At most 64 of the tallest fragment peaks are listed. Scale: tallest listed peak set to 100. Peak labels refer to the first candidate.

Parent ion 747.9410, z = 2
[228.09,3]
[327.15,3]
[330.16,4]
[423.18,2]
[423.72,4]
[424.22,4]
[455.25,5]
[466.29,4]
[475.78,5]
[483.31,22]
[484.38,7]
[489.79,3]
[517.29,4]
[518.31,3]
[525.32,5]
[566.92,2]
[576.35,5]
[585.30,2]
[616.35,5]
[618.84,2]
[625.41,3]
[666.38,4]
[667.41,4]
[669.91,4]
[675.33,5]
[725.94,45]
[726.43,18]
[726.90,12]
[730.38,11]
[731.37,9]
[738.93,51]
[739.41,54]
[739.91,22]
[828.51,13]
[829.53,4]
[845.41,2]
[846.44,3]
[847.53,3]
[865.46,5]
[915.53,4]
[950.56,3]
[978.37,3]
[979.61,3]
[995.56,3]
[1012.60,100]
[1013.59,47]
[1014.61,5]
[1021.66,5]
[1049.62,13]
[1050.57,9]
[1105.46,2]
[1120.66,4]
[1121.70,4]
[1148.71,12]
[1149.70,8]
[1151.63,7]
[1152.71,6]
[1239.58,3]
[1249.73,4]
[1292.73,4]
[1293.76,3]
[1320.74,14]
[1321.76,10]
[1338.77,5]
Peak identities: 517.29 = y5, 828.51 = y8 +PTL, 915.53 = y9 +S, 1012.60 = y10 +P, 1338.77 = y13 +AVR, 669.91 = y13²⁺, 228.09 = b3 +VGA, 327.15 = b4 +V, 483.31 = b5 +R, 667.41 = b7 +PS, 865.46 = b9 +PT, 1049.62 = b11 +LA, 1148.71 = b12 +V, 1320.74 = b14 +TA, 330.16 = y3-NH3, 995.56 = y10-NH3, 1151.63 = y11-NH3, 466.29 = b5-NH3, 847.53 = b9-H2O, 455.25 = a5, 950.56 = a10, 1021.66 = a11, 1120.66 = a12, 1292.73 = a14, 739.41 = prec-H2O²⁺, 484.38 = b5 iso1, 829.53 = y8 iso1, 1013.59 = y10 iso1, 1050.57 = b11 iso1, 1149.70 = b12 iso1, 1152.71 = y11-NH3 iso1
Plausible peptides: {"VGAVRPSPTLAVTAR": "confident"}
Molecular formula: C65H115N21O19 | Explained intensity: 59% | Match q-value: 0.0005 | Protein match: Aminotransferase (BAE27_15645, A0A1E7Z0V2)

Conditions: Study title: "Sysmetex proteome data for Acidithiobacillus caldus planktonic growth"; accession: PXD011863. Source organism: Acidithiobacillus caldus. The sample: material: planktonic cells. Enzymatic digestion was performed using trypsin. MS used: LTQ Orbitrap Elite. Expect fragment mass errors of up to 0.5 m/z.